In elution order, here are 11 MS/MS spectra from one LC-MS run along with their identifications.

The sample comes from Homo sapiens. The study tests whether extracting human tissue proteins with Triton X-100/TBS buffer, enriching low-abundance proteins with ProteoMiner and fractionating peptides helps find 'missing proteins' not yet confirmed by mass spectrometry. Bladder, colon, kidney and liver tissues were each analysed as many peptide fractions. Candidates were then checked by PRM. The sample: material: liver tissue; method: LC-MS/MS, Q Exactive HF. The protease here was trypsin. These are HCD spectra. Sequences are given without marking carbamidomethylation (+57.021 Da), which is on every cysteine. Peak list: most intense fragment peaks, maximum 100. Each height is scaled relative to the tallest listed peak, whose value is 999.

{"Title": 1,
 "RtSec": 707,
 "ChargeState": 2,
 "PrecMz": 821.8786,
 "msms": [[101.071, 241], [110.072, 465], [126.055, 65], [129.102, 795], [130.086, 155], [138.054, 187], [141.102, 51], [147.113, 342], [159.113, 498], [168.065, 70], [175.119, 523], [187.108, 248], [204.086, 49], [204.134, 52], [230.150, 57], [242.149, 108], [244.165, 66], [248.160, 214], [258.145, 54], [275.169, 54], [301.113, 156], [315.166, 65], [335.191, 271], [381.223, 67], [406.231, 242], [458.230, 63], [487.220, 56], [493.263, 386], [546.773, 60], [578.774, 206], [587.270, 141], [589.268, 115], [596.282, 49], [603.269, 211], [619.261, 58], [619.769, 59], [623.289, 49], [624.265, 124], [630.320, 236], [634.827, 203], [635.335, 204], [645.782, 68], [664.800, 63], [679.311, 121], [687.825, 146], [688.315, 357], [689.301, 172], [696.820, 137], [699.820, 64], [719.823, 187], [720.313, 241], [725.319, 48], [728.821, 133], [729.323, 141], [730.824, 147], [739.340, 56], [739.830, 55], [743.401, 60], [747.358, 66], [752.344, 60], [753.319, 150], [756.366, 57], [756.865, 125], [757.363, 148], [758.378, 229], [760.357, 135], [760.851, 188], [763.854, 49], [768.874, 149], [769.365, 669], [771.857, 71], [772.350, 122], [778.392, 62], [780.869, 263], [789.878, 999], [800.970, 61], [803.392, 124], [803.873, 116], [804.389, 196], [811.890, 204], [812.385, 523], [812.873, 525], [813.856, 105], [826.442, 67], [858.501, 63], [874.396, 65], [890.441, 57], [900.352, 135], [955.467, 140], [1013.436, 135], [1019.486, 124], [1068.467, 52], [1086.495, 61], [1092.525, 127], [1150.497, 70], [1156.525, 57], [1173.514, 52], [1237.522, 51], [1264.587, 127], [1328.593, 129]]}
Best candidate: SVQGDHEM[Oxidation]IHSASTK, high
Calculated mass: 1641.7417 Da
Annotated peaks:
147.113,y1
248.160,y2
335.191,y3
406.231,y4
493.263,y5
630.320,y6
743.401,y7
890.441,y8
1019.486,y9
578.774,y10^2
1328.593,y12
664.800,y12^2
728.821,y13^2
187.108,b2
315.166,b3
487.220,b5
624.265,b6
753.319,b7
900.352,b8
1013.436,b9
1150.497,b10
1237.522,b11
619.261,b11^2
129.102,y1-18
130.086,y1-17
230.150,y2-18
826.442,y8-64
546.773,y10-64^2
1264.587,y12-64
719.823,y13-18^2
720.313,y13-17^2
769.365,y14-18^2
1086.495,b10-64
645.782,b12-18^2
689.301,b13-18^2
739.830,b14-18^2
159.113,a2
596.282,a6
725.319,a7
789.878,parent-64^2
812.873,parent-18^2
301.113,int. QGD
101.071,Q immonium
110.072,H immonium
729.323,y13^2 isotope

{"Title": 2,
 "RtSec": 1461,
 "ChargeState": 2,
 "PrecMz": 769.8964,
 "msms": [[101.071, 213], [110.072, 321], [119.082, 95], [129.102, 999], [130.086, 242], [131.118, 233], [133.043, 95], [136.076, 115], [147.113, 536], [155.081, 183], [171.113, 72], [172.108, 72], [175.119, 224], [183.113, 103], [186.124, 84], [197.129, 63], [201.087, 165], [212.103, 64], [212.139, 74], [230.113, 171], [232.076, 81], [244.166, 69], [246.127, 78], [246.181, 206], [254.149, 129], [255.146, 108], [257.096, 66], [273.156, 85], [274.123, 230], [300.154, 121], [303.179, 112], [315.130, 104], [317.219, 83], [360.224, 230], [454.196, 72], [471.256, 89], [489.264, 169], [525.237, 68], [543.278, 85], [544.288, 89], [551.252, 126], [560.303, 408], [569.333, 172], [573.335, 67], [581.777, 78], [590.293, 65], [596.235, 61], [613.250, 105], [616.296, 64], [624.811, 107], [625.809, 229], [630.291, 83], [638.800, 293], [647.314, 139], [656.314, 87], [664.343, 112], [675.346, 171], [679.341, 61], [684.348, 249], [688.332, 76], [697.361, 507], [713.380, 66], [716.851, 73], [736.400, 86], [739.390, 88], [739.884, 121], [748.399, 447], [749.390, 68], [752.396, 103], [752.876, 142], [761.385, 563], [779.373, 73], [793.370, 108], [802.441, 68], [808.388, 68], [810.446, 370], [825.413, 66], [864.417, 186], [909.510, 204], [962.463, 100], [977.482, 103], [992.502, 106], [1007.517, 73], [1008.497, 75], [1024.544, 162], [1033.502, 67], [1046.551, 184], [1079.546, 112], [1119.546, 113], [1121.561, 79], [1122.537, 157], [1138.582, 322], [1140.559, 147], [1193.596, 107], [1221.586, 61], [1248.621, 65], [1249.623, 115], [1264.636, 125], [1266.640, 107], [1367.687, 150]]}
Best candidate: [Carbamyl]-KTQNDVLHAENVK, high
Calculated mass: 1537.7849 Da
Annotated peaks:
147.113,y1
246.181,y2
360.224,y3
489.264,y4
560.303,y5
697.361,y6
810.446,y7
909.510,y8
1024.544,y9
1138.582,y10
1266.640,y11
1367.687,y12
684.348,y12^2
172.108,b1
273.156,b2
590.293,b10^2
647.314,b11^2
129.102,y1-18
130.086,y1-17
471.256,y4-18
543.278,y5-17
1007.517,y9-17
1121.561,y10-17
1248.621,y11-18
1249.623,y11-17
675.346,y12-18^2
255.146,b2-18
825.413,b7-17
962.463,b8-17
1033.502,b9-17
581.777,b10-17^2
638.800,b11-17^2
688.332,b12-17^2
761.385,parent-17^2
201.087,int. AE
212.103,int. TQ-18
230.113,int. TQ
315.130,int. AEN
101.071,Q immonium
110.072,H immonium

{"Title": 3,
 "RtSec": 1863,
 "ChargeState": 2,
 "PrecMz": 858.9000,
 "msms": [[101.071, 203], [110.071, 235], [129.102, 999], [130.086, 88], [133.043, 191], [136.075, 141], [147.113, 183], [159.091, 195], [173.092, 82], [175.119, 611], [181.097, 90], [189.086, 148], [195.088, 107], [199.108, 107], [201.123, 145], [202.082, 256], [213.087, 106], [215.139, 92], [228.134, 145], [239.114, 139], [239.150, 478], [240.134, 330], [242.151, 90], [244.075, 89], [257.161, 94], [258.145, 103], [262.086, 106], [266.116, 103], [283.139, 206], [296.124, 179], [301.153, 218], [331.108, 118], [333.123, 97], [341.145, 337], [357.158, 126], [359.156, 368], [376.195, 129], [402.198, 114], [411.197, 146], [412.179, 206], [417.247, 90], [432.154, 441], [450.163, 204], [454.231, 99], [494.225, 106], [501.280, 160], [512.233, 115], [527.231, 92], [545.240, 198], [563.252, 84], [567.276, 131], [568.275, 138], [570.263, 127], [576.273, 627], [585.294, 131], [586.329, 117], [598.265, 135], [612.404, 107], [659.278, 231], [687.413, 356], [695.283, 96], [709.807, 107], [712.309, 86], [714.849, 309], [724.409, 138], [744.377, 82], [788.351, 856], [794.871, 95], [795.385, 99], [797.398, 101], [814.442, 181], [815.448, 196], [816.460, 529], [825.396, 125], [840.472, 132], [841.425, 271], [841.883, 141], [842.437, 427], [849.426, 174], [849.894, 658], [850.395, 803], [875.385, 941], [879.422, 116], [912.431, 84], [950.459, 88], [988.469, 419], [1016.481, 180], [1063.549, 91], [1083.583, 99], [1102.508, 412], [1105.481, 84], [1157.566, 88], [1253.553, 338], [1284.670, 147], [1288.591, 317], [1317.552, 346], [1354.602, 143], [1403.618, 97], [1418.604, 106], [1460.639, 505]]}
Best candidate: QKGDWNLSPDAENSR, high
Calculated mass: 1715.7863 Da
Annotated peaks:
175.119,y1
376.195,y3
576.273,y5
788.351,y7
875.385,y8
988.469,y9
1102.508,y10
1288.591,y11
1403.618,y12
1460.639,y13
794.871,y14^2
257.161,b2
239.150,b2-18
240.134,b2-17
411.197,b4-18
412.179,b4-17
598.265,b5-17
712.309,b6-17
825.396,b7-17
101.071,a1
849.894,parent-18^2
850.395,parent-17^2
301.153,int. KGD
159.091,W immonium

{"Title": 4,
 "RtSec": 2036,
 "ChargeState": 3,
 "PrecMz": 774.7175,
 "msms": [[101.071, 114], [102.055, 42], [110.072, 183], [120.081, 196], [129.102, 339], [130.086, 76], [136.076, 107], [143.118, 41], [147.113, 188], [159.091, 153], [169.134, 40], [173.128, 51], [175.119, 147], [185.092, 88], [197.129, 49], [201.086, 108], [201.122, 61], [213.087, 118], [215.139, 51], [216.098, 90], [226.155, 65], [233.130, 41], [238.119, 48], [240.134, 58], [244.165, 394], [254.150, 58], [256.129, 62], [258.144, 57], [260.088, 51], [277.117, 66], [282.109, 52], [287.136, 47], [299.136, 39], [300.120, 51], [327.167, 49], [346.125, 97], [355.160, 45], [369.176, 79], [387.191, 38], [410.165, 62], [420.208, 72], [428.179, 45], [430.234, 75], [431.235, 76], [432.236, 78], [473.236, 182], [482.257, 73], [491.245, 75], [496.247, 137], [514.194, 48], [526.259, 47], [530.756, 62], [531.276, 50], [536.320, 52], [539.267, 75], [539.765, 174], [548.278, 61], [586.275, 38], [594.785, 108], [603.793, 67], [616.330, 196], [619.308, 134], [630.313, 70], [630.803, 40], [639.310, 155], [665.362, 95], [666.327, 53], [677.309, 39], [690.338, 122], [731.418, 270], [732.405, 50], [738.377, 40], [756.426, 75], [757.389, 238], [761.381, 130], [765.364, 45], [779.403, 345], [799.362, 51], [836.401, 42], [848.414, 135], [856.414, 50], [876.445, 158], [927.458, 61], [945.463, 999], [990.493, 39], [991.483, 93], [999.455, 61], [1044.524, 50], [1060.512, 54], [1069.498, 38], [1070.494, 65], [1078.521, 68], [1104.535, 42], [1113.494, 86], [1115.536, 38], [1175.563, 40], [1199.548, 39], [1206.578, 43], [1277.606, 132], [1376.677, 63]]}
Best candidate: LTIHAENPDSQAVPSAAGAASGEK selected as M+1, fairly high
Calculated mass: 2320.1295 Da
Annotated peaks:
147.113,y1
420.208,y4
491.245,y5
619.308,y7
690.338,y8
761.381,y9
848.414,y10
945.463,y11
473.236,y11^2
1044.524,y12
1104.535,y23^2
215.139,b2
536.320,b5
665.362,b6
779.403,b7
876.445,b8
991.483,b9
496.247,b9^2
1078.521,b10
539.765,b10^2
1206.578,b11
603.793,b11^2
1277.606,b12
639.310,b12^2
1376.677,b13
129.102,y1-18
130.086,y1-17
258.144,y2-18
927.458,y11-18
197.129,b2-18
1060.512,b10-18
530.756,b10-18^2
594.785,b11-18^2
630.313,b12-18^2
630.803,b12-17^2
185.092,int. PS
201.086,int. AE
213.087,int. PD
216.098,int. SQ
238.119,int. PSA-18
256.129,int. PSA
282.109,int. PDS-18
287.136,int. SQA
300.120,int. PDS
327.167,int. PSAA
428.179,int. PDSQ
101.071,Q immonium
102.055,E immonium
110.072,H immonium

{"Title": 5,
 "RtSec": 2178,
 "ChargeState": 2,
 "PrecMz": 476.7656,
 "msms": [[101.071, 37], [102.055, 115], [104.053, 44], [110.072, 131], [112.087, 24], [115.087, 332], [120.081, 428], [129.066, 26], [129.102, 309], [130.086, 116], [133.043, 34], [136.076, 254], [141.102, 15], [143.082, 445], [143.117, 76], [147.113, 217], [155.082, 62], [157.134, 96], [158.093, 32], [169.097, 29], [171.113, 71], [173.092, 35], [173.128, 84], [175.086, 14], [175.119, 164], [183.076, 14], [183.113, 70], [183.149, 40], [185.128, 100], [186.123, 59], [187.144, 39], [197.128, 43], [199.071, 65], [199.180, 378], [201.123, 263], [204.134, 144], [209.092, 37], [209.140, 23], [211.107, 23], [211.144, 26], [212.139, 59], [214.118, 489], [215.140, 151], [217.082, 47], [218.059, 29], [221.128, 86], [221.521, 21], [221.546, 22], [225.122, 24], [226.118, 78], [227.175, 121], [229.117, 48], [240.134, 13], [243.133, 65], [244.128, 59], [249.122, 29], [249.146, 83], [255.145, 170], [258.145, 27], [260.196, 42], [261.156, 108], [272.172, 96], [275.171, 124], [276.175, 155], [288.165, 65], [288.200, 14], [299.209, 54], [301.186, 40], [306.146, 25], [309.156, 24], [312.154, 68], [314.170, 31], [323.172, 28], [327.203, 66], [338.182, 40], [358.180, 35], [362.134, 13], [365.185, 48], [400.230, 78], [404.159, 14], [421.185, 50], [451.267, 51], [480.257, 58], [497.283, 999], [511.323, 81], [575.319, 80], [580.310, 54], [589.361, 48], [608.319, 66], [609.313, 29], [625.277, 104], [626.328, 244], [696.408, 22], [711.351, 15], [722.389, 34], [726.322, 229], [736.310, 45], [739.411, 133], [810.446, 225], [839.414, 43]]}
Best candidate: [Carbamyl]-VAIEPGAPR, high
Calculated mass: 951.5138 Da
Annotated peaks:
175.119,y1
272.172,y2
400.230,y4
497.283,y5
249.146,y5^2
626.328,y6
739.411,y7
810.446,y8
143.082,b1
214.118,b2
327.203,b3
158.093,y1-17
255.145,y2-17
480.257,y5-17
608.319,y6-18
722.389,y7-17
115.087,a1
186.123,a2
299.209,a3
226.118,int. PGA
314.170,int. AIE
323.172,int. PGAP
102.055,E immonium
112.087,R-17 immonium

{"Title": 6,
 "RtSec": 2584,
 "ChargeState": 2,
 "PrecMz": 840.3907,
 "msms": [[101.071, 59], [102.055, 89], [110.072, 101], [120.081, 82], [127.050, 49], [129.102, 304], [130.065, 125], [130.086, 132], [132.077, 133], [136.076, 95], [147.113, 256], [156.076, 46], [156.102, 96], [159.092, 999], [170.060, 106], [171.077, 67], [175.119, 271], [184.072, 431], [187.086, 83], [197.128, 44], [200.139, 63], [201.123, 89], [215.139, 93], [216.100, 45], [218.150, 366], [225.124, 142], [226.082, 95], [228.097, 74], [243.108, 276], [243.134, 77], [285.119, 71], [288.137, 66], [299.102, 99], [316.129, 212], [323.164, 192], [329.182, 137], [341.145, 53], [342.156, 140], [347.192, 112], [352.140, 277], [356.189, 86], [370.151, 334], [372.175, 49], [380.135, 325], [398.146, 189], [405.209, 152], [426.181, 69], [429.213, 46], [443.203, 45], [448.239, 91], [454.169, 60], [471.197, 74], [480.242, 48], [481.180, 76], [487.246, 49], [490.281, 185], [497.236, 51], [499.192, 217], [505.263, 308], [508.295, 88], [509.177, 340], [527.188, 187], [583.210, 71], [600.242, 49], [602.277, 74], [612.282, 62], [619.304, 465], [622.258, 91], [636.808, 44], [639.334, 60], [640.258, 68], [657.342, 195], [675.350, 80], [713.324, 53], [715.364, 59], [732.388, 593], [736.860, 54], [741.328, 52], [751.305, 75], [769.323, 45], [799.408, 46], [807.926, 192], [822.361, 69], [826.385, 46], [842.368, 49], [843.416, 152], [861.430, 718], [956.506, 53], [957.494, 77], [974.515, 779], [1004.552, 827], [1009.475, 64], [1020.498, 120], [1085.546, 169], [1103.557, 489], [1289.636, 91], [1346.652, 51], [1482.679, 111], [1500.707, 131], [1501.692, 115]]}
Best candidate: [Acetyl]-M[Oxidation]SGGWELELNGTEAK, fairly high
Calculated mass: 1678.7509 Da
Annotated peaks:
147.113,y1
218.150,y2
347.192,y3
448.239,y4
505.263,y5
619.304,y6
732.388,y7
861.430,y8
974.515,y9
1103.557,y10
1289.636,y11
1346.652,y12
129.102,y1-18
130.086,y1-17
200.139,y2-18
201.123,y2-17
329.182,y3-18
487.246,y5-18
602.277,y6-17
715.364,y7-17
843.416,y8-18
956.506,y9-18
957.494,y9-17
1085.546,y10-18
636.808,y11-17^2
736.860,y14-18^2
215.139,int. EL-28
225.124,int. EL-18
243.134,int. EL
316.129,int. WE
372.175,int. ELE
429.213,int. WEL
102.055,E immonium
159.092,W immonium

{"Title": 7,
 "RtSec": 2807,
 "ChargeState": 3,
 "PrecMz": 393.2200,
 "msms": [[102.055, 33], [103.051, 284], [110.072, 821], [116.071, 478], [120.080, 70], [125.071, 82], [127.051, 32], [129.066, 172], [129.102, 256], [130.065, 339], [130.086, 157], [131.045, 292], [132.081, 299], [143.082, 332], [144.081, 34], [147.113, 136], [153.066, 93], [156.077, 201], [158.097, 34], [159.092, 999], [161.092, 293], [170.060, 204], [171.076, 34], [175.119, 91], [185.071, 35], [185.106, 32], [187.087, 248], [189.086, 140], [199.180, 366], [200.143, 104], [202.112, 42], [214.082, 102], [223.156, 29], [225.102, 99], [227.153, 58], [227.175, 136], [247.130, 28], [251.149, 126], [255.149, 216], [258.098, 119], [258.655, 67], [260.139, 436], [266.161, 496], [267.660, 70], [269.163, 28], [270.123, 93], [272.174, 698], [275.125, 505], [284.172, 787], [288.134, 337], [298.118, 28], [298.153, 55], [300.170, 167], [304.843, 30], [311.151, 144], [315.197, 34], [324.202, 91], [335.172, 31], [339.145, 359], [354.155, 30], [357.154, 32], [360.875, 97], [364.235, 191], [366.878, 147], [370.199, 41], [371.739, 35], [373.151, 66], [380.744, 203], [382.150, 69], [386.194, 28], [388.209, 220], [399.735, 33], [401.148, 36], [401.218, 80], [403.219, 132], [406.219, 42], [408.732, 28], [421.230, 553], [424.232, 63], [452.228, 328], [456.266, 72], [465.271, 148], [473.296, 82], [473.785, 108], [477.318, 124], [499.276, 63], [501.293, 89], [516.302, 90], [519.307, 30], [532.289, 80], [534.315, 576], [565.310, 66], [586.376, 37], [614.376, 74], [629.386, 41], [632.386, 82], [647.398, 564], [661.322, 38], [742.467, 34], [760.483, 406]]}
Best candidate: [Carbamyl]-STWLILHHK, high
Calculated mass: 1176.6404 Da
Annotated peaks:
147.113,y1
284.172,y2
421.230,y3
534.315,y4
267.660,y4^2
647.398,y5
324.202,y5^2
760.483,y6
380.744,y6^2
473.785,y7^2
131.045,b1
129.102,y1-18
130.086,y1-17
266.161,y2-18
403.219,y3-18
516.302,y4-18
465.271,y7-17^2
214.082,b2-18
103.051,a1
364.235,int. ILH
388.209,int. LHH
401.218,int. TWL
477.318,int. LILH
501.293,int. ILHH
110.072,H immonium
159.092,W immonium

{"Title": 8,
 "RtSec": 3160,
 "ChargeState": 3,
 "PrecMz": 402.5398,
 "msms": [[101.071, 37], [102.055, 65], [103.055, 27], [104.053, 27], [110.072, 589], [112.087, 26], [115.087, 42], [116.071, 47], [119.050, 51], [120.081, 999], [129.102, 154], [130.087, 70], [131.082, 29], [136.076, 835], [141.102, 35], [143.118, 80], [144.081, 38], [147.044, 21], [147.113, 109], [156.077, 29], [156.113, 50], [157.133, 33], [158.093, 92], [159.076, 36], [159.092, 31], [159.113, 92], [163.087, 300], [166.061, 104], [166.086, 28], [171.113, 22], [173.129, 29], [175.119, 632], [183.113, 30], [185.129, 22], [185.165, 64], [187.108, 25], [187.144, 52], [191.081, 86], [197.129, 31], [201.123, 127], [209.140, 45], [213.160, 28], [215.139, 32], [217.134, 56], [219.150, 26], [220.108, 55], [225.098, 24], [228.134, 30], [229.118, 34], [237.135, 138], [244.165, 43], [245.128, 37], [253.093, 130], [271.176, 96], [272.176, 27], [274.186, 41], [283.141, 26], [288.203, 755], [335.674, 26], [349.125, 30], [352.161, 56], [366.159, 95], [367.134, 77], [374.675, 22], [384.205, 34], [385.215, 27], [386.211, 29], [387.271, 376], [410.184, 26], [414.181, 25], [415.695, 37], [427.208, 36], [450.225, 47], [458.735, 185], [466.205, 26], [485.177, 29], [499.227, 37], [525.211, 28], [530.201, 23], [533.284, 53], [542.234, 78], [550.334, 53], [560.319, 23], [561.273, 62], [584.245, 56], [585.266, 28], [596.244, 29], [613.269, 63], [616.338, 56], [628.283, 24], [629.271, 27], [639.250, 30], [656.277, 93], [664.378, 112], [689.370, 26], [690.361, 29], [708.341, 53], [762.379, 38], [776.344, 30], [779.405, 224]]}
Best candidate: [Carbamyl]-FVHDNYVIR, high
Calculated mass: 1204.5989 Da
Annotated peaks:
175.119,y1
288.203,y2
387.271,y3
550.334,y4
664.378,y5
779.405,y6
458.735,y7^2
191.081,b1
427.208,b3
542.234,b4
656.277,b5
158.093,y1-17
271.176,y2-17
762.379,y6-17
450.225,y7-17^2
639.250,b5-17
163.087,a1
628.283,a5
185.165,int. VI-28
209.140,int. VH-28
213.160,int. VI
225.098,int. HD-28
237.135,int. VH
253.093,int. HD
352.161,int. VHD
367.134,int. HDN
466.205,int. VHDN
530.201,int. HDNY
110.072,H immonium
112.087,R-17 immonium
120.081,F immonium
136.076,Y immonium

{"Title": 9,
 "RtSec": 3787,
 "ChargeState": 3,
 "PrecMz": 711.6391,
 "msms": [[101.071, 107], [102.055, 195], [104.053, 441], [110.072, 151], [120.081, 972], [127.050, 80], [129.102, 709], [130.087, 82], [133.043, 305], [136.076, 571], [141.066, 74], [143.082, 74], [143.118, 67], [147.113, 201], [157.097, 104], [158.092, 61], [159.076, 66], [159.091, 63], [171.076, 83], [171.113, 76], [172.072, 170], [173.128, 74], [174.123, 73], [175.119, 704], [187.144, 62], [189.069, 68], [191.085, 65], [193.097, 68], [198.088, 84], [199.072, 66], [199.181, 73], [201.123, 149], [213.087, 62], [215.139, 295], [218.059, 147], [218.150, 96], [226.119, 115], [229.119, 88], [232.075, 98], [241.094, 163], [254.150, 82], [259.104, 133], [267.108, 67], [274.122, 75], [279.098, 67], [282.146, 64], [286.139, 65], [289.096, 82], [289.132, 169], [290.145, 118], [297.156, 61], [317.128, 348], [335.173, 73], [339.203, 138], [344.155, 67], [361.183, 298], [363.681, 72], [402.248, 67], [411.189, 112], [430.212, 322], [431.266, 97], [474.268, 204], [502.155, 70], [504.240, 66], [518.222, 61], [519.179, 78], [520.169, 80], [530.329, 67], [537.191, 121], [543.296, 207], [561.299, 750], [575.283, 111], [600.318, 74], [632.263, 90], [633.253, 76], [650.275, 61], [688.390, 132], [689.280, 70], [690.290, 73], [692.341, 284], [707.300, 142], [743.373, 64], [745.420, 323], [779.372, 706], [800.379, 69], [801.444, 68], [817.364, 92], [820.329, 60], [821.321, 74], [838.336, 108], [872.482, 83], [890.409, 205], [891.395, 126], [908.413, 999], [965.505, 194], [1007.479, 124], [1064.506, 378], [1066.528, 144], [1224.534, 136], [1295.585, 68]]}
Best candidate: NGSYDIGMACGVESMSLADR, high
Calculated mass: 2131.8973 Da
Annotated peaks:
175.119,y1
290.145,y2
361.183,y3
474.268,y4
561.299,y5
692.341,y6
779.372,y7
908.413,y8
1007.479,y9
504.240,y9^2
1064.506,y10
1224.534,y11
1295.585,y12
172.072,b2
259.104,b3
537.191,b5
650.275,b6
707.300,b7
838.336,b8
158.092,y1-17
344.155,y3-17
890.409,y8-18
891.395,y8-17
241.094,b3-18
519.179,b5-18
520.169,b5-17
632.263,b6-18
633.253,b6-17
820.329,b8-18
821.321,b8-17
129.102,int. GV-28
143.118,int. IG-28
157.097,int. GV
171.113,int. IG
173.128,int. SL-28
189.069,int. GM
201.123,int. SL
218.059,int. CG
229.119,int. DI
232.075,int. AC
279.098,int. YD
286.139,int. DIG
289.096,int. ACG
317.128,int. CGV
102.055,E immonium
104.053,M immonium
133.043,C(cam) immonium
136.076,Y immonium

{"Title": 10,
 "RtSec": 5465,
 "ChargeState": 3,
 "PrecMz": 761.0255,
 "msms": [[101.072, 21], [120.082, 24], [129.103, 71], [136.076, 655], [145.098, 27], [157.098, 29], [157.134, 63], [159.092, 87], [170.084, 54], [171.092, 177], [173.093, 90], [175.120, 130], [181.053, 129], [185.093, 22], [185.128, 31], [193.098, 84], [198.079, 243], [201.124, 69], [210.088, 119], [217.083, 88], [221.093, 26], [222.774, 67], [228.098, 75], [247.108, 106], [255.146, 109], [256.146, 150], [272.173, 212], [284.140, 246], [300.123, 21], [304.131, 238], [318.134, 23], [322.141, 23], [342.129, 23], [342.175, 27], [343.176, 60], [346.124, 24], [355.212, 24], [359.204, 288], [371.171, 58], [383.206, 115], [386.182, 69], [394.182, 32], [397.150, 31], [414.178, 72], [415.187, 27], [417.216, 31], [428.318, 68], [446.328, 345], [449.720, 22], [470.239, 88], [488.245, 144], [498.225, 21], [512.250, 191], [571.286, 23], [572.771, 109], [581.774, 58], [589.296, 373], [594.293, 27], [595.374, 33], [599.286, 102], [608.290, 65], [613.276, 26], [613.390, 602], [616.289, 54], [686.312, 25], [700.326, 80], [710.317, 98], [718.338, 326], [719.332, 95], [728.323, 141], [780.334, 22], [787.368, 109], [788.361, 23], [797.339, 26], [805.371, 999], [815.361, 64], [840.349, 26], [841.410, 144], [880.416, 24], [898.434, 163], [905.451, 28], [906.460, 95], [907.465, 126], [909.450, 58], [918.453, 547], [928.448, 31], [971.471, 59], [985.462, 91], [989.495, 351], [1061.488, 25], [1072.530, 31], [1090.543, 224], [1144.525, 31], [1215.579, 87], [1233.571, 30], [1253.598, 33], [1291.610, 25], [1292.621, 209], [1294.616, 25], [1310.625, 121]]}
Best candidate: [Carbamyl]-SPWVESEIGYTALSETESPR, high
Calculated mass: 2280.0546 Da
Annotated peaks:
175.120,y1
272.173,y2
359.204,y3
488.245,y4
589.296,y5
718.338,y6
805.371,y7
918.453,y8
989.495,y9
1090.543,y10
1253.598,y11
1310.625,y12
228.098,b2
414.178,b3
255.146,y2-17
342.175,y3-17
470.239,y4-18
571.286,y5-18
700.326,y6-18
394.182,y7-18^2
1072.530,y10-18
1292.621,y12-18
210.088,b2-18
840.349,b7-18
386.182,a3
145.098,int. TA-28
157.098,int. SP-28
157.134,int. AL-28
173.093,int. TA
185.093,int. SP
185.128,int. AL
193.098,int. GY-28
201.124,int. LS
217.083,int. ES
221.093,int. GY
256.146,int. PW-28
284.140,int. PW
304.131,int. GYT-18
322.141,int. GYT
346.124,int. ESE
383.206,int. PWV
415.187,int. TESP
512.250,int. PWVE
599.286,int. PWVES
728.323,int. PWVESE
136.076,Y immonium
159.092,W immonium

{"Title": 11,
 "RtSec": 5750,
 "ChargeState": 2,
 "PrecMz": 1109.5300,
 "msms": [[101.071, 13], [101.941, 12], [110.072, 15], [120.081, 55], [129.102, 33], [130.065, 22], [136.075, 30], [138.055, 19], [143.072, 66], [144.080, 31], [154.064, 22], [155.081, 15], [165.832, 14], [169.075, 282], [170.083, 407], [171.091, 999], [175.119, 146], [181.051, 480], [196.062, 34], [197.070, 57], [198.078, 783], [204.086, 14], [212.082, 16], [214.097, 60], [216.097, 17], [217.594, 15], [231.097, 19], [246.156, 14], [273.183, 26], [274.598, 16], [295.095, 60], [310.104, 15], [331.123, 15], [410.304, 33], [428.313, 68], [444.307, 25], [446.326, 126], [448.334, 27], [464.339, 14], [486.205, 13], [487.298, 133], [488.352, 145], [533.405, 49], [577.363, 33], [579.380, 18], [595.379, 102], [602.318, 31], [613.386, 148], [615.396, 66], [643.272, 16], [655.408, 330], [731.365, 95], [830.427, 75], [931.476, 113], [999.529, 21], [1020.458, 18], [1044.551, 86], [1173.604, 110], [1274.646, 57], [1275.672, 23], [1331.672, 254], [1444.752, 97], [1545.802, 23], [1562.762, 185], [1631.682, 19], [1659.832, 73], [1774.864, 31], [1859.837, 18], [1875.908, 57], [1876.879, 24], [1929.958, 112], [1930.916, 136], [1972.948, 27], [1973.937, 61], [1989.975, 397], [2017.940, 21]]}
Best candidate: [Acetyl]-WNTDNTLGTEITVEDQLAR, high
Calculated mass: 2217.0550 Da
Annotated peaks:
175.119,y1
246.156,y2
487.298,y4
602.318,y5
731.365,y6
830.427,y7
931.476,y8
1044.551,y9
1173.604,y10
1274.646,y11
1331.672,y12
1444.752,y13
1545.802,y14
1659.832,y15
1774.864,y16
1875.908,y17
1989.975,y18
1859.837,b16
1972.948,b17
331.123,int. NTD
101.071,Q immonium
1973.937,b17 isotope